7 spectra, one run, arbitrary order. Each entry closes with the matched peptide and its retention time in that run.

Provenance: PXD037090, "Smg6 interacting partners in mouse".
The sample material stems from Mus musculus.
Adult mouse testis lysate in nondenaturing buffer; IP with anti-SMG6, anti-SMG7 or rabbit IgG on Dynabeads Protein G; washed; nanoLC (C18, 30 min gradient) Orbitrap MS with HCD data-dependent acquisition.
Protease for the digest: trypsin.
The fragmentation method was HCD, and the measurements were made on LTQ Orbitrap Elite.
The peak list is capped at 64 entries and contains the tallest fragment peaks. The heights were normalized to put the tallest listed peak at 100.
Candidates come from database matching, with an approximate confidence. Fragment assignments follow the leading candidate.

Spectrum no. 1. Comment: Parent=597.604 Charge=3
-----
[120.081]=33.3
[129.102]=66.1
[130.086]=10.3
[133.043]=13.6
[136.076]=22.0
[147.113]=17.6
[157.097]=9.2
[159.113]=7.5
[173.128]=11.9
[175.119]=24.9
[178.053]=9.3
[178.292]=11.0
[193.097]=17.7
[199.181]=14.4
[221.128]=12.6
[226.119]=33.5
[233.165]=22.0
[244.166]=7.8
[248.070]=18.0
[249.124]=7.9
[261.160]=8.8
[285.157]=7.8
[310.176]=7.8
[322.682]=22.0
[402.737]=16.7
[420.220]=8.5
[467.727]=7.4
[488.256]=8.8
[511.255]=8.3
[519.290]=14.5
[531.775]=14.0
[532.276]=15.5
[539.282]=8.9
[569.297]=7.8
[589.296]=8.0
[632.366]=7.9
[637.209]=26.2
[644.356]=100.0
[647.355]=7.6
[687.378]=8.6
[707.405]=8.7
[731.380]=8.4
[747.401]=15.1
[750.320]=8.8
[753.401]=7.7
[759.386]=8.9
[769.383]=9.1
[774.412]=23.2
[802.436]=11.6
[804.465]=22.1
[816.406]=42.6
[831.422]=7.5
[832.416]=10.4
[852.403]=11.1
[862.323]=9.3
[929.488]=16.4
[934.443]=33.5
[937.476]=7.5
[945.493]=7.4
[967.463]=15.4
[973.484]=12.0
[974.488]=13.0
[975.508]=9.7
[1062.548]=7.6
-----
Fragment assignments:
175.119: y1 +R
644.356: y5
322.682: y5++
759.386: y6 +D
816.406: y7 +G
929.488: y8 +I
248.070: b2 +SC[Carbamidomethyl]
637.209: b5 +TQC[Carbamidomethyl]
862.323: b7 +PQ
569.297: y10-NH3++
511.255: PQIGD internal
133.043: imm C(cam)
Call: SC[Carbamidomethyl]TQC[Carbamidomethyl]PQIGDPC[Carbamidomethyl]IVR, 99%
Retention time: 15.4 min

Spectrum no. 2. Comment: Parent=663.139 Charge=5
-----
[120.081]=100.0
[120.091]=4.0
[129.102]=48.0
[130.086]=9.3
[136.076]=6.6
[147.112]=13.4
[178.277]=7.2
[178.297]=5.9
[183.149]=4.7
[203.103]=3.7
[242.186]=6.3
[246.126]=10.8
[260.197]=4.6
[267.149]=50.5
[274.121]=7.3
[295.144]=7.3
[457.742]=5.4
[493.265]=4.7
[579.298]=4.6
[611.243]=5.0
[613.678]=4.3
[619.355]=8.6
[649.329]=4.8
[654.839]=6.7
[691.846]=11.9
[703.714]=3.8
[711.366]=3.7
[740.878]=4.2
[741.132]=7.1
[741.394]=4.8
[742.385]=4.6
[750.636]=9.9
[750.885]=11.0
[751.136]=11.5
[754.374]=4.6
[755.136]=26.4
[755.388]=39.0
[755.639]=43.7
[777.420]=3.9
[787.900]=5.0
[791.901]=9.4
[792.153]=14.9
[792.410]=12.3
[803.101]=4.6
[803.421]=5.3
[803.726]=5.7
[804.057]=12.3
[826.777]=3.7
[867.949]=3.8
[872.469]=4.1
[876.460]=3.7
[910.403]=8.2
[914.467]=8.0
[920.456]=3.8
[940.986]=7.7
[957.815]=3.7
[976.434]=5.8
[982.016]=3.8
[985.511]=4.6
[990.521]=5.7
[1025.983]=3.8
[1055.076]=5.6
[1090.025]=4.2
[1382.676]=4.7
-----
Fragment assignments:
147.112: y1 +K
260.197: y2 +I
649.329: y5 +EEM
777.420: y6 +K
914.467: y7 +H
457.742: y7++
985.511: y8 +A
493.265: y8++
1382.676: y11 +PYH
691.846: y11++
876.460: y14++ +QLK
940.986: y15++ +E
990.521: y16++ +V
803.101: y19+++ +WIK
826.777: y20+++ +A
872.469: y21+++ +H
295.144: b2 +FF
129.102: y1-H2O
130.086: y1-NH3
242.186: y2-H2O
803.421: y13-H2O++
867.949: y14-NH3++
982.016: y16-NH3++
267.149: a2
120.081: imm F
136.076: imm Y
Call: FFGTEDHAWIKVEQLKPYHAHKEEMIK, 99%
Retention time: 18.3 min

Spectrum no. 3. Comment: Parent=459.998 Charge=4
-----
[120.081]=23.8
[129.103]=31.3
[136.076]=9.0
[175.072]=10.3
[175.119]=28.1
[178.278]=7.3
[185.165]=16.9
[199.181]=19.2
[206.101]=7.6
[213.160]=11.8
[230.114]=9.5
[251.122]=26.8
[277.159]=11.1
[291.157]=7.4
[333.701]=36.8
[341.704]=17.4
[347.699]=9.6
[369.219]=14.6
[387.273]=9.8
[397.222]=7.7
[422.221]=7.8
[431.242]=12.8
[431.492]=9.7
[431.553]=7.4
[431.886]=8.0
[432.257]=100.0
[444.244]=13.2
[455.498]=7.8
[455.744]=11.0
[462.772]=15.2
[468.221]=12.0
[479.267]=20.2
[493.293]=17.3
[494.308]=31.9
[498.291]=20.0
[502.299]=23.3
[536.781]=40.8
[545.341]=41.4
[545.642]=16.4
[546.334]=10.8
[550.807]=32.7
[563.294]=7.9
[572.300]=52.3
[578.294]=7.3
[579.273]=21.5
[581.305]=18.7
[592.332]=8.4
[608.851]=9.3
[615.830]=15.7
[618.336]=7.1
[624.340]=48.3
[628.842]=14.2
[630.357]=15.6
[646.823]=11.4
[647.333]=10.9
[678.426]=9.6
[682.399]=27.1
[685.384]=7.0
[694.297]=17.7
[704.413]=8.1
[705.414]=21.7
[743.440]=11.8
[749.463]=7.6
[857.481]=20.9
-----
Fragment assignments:
175.119: y1 +R
432.257: y4 +GSI
545.341: y5 +I
682.399: y6 +H
341.704: y6++
479.267: y8++ +FQ
536.781: y9++ +D
572.300: y10++ +A
628.842: y11++ +L
685.384: y12++ +L
545.642: y14+++ +HK
431.242: y15++++ +S
468.221: b4
581.305: b5 +L
291.157: b5++
347.699: b6++ +L
578.294: b10++
646.823: b11++ +H
431.553: b11+++
397.222: y7-NH3++
563.294: b5-H2O
175.072: a2
455.498: p-H2O++++
455.744: p-NH3++++
120.081: imm F
431.492: y15++++ isotope
431.886: b11+++ isotope
Call: DSHKLLADFQHIGSIR, 99%
Another precursor seems to contribute: MFDKNLQDLVR/3 at m/z 460.24, with y3 387.273, y4 502.299, y5 630.357, y6 743.440, y7 857.481
Retention time: 19.9 min

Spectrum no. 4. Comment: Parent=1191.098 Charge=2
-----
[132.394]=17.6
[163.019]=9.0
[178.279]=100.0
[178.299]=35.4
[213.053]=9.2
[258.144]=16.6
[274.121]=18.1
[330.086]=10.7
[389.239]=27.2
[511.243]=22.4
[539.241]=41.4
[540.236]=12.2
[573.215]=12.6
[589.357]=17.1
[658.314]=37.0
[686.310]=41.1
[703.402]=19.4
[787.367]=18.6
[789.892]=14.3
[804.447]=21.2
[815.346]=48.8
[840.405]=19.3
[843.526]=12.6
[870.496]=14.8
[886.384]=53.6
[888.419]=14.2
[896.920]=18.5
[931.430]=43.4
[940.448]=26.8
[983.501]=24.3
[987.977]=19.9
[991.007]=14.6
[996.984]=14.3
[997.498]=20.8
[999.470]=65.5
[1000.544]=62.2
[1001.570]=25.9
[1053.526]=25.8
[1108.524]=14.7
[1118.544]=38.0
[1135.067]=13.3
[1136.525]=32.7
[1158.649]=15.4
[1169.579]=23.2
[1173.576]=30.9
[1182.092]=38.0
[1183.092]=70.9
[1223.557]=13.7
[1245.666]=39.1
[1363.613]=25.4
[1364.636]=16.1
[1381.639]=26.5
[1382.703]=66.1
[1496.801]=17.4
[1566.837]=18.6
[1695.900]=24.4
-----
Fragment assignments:
389.239: y3 +LEK
589.357: y5 +SL
703.402: y6 +N
804.447: y7 +T
1158.649: y11
1245.666: y12 +S
1382.703: y13 +H
1566.837: y15 +AL
1695.900: y16 +E
274.121: b2 +LC[Carbamidomethyl]
539.241: b4 +QH
686.310: b5 +F
815.346: b6 +E
886.384: b7 +A
999.470: b8 +L
1136.525: b9 +H
1223.557: b10 +S
1381.639: b12 +GT
896.920: b16++
940.448: b17++ +S
996.984: b18++ +L
1053.526: b19++ +L
258.144: y2-H2O
1363.613: b12-H2O
888.419: b16-NH3++
931.430: b17-H2O++
987.977: b18-H2O++
511.243: a4
658.314: a5
1182.092: p-H2O++
Call: LC[Carbamidomethyl]QHFEALHSGTPVTNSLLEK, 99%
Retention time: 18.1 min

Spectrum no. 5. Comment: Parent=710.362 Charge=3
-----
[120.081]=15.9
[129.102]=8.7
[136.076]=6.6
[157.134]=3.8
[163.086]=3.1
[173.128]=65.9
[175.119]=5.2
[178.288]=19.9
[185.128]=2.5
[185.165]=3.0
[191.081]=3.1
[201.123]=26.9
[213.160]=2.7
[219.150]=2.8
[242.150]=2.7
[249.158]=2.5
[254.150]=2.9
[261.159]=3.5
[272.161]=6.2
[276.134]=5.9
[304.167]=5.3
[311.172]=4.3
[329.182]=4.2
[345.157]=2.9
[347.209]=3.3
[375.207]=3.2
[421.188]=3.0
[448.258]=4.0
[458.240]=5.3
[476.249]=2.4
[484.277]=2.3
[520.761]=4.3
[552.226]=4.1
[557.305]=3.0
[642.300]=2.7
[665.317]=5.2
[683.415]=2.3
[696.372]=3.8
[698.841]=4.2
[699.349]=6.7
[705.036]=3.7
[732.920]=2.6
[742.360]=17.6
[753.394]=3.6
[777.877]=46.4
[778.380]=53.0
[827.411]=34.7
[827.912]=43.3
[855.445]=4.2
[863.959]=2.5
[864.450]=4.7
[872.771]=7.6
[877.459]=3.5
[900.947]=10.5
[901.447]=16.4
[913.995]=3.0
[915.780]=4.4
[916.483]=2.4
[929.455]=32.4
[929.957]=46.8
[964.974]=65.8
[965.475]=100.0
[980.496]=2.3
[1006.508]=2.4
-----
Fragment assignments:
175.119: y1 +R
520.761: y8++
642.300: y10++ +NE
698.841: y11++ +I
742.360: y12++ +S
777.877: y13++ +A
827.411: y14++ +V
900.947: y15++ +F
929.455: y16++ +G
964.974: y17++ +A
201.123: b2 +SI
272.161: b3 +A
329.182: b4 +G
476.249: b5 +F
965.475: y7-H2O
254.150: b3-H2O
311.172: b4-H2O
458.240: b5-H2O
557.305: b6-H2O
173.128: a2
448.258: a5
157.134: IA-CO internal
185.128: IA internal
242.150: IAG internal
276.134: AGF internal
304.167: GFV internal
421.188: WFS internal
120.081: imm F
778.380: y13++ isotope
827.912: y14++ isotope
901.447: y15++ isotope
929.957: y16++ isotope
Call: SIAGFVASINEGMTRWFSR, 90%
Retention time: 37.2 min

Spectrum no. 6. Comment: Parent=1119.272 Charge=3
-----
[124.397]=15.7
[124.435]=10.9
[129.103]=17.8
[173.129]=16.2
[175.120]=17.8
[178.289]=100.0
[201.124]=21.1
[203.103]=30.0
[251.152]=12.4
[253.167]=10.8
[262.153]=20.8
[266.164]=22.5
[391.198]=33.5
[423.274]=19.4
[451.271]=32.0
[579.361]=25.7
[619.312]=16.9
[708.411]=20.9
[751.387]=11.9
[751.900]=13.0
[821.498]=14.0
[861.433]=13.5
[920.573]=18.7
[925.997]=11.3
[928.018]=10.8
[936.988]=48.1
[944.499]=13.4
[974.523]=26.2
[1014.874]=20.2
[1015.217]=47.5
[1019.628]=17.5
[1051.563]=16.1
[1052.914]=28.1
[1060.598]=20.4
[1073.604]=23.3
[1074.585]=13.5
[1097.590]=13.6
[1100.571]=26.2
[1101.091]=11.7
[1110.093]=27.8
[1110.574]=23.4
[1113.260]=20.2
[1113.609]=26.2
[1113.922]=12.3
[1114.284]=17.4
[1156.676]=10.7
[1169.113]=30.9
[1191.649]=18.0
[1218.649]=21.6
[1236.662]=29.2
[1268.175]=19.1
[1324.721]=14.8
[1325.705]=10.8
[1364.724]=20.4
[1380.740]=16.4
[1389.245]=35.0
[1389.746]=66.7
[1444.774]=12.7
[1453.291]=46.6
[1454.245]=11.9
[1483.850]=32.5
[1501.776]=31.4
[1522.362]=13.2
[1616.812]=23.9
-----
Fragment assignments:
175.120: y1 +R
262.153: y2 +S
391.198: y3 +E
619.312: y5 +LD
861.433: y7 +EI
974.523: y8 +I
1073.604: y9 +V
1236.662: y10 +Y
1364.724: y11 +Q
1501.776: y12 +H
751.387: y12++
1616.812: y13 +D
936.988: y15++ +KQ
1100.571: y18++ +VLD
1169.113: y19++ +H
1218.649: y20++ +V
1268.175: y21++ +V
1324.721: y22++ +L
1389.245: y23++ +E
1453.291: y24++ +K
201.124: b2 +TV
451.271: b4 +LH
579.361: b5 +K
708.411: b6 +E
821.498: b7 +L
920.573: b8 +V
1019.628: b9 +V
1156.676: b10 +H
1483.850: b13 +VLD
928.018: b16++ +KQD
1060.598: b18++ +HQ
1191.649: b20++ +YV
1380.740: y23-NH3++
1444.774: y24-NH3++
173.129: a2
423.274: a4
1113.260: p-H2O+++
1113.609: p-NH3+++
251.152: LH internal
266.164: HK internal
1389.746: y23++ isotope
Call: TVLHKELVVHVLDKQDHQYVIEILDESR, 99%
Retention time: 21.8 min

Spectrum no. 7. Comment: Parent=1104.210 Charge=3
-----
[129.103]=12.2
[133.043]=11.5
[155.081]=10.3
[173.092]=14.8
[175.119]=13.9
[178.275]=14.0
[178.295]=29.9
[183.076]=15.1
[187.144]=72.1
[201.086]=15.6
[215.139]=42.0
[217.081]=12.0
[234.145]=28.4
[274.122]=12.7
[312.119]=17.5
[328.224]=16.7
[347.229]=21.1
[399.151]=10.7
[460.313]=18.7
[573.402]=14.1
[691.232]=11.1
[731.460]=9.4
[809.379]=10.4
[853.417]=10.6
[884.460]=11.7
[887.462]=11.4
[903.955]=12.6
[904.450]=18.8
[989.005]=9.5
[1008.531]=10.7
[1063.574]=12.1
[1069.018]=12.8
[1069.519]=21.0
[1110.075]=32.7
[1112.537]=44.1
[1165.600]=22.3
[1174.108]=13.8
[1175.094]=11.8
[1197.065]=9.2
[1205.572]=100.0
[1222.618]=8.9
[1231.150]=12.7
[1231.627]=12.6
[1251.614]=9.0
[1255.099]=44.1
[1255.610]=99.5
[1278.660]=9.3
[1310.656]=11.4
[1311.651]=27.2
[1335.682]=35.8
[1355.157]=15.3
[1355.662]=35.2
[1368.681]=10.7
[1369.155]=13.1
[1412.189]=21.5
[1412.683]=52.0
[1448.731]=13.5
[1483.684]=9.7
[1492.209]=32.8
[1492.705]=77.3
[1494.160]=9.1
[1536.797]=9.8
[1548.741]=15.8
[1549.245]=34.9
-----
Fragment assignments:
175.119: y1 +R
1492.705: y13
853.417: y15++ +GR
903.955: y16++ +T
989.005: y18++ +AV
1069.018: y19++ +C[Carbamidomethyl]
1112.537: y20++ +S
1205.572: y21++ +W
1255.099: y22++ +V
1311.651: y23++ +L
1355.157: y24++ +S
1412.189: y25++ +N
1492.209: y26++ +C[Carbamidomethyl]
1548.741: y27++ +L
215.139: b2 +TI
328.224: b3 +L
1197.065: y21-NH3++
1483.684: y26-NH3++
884.460: b8-NH3
187.144: a2
155.081: PG internal
173.092: EA-CO internal
183.076: EA-H2O internal
201.086: EA internal
217.081: ES internal
274.122: LC[Carbamidomethyl] internal
133.043: imm C(cam)
904.450: y16++ isotope
1069.519: y19++ isotope
1255.610: y22++ isotope
1355.662: y24++ isotope
1412.683: y25++ isotope
1549.245: y27++ isotope
Call: TILC[Carbamidomethyl]NSLVWSC[Carbamidomethyl]AVTGRPGLTYQEALESER, 99%
Retention time: 26.9 min